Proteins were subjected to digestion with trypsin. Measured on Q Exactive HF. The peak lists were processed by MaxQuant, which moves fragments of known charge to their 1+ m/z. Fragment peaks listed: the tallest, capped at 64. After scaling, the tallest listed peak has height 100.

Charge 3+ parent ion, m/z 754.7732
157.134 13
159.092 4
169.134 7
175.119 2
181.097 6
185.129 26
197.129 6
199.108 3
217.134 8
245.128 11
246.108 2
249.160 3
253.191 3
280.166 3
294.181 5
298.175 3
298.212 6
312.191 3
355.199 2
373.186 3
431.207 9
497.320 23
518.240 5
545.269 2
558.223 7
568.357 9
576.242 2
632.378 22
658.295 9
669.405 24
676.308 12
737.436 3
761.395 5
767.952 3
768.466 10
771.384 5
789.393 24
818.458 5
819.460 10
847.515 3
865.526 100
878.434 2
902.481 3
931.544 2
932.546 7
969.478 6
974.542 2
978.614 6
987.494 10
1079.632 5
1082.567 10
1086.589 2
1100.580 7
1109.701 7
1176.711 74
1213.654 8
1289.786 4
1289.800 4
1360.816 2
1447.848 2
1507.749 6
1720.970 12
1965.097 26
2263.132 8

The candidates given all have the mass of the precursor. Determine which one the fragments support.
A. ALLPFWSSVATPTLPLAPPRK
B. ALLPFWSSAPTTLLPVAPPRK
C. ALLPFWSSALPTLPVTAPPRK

Option C: ALLPFWSSALPTLPVTAPPRK. How many b and y ions does each candidate match? 11 for A, 12 for B and 18 for C.

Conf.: secure
Matched peaks: 497.320: y4; 249.160: y4^2; 568.357: y5 +A; 669.405: y6 +T; 768.466: y7 +V; 865.526: y8 +P; 978.614: y9 +L; 1176.711: y11 +PT; 1289.800: y12 +L; 1360.816: y13 +A; 1447.848: y14 +S; 767.952: y15^2 +S; 1720.970: y16 +W; 1965.097: y18 +PF; 185.129: b2 +AL; 298.212: b3 +L; 902.481: b8; 1086.589: b10 +AL; 847.515: y8-18; 974.542: y18-17^2; 157.134: a2; 169.134: PV-28 internal; 181.097: PT-18 internal; 197.129: PV internal; 199.108: PT internal; 217.134: PF-28 internal; 245.128: PF internal; 246.108: SSA internal; 280.166: PVT-18 internal; 294.181: LPT-18 internal; 298.175: PVT internal; 312.191: LPT internal; 431.207: PFW internal; 518.240: PFWS internal; 676.308: PFWSSA internal; 159.092: Imm-W